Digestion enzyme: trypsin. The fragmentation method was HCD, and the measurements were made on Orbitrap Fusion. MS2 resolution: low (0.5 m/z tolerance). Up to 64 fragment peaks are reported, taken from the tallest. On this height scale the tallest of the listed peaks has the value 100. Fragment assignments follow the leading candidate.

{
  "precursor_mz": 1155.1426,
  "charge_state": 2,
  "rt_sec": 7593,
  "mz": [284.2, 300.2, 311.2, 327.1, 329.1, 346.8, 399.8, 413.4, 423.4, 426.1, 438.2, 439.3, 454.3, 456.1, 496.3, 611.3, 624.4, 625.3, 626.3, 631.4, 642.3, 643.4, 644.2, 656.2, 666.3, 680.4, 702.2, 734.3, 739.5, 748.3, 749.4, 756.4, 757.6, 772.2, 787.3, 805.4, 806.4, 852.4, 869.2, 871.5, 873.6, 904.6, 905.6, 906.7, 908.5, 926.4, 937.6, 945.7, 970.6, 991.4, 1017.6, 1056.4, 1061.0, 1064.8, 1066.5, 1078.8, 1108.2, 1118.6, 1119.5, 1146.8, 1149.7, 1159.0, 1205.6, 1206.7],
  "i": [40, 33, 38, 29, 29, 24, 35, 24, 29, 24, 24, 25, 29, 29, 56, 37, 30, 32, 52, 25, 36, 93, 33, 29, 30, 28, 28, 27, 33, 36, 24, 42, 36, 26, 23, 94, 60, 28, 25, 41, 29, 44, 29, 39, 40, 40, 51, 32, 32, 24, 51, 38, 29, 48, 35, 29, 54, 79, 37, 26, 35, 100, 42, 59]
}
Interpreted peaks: 734.3 is y6 | 906.7 is y8 +GD | 1118.6 is y10 +PD | 454.3 is b4 | 680.4 is b6 +II | 908.5 is b8 +LD | 1078.8 is b10 +LG | 873.6 is b17++ | 1119.5 is y10 13C
Match: KPDLIILDLGLPDGDGIEFIR
Reliability: fairly confident, 90%
Chemical formula: C106H173N25O32
Theoretical neutral mass: 2308.2678 Da
Intensity explained: 14%
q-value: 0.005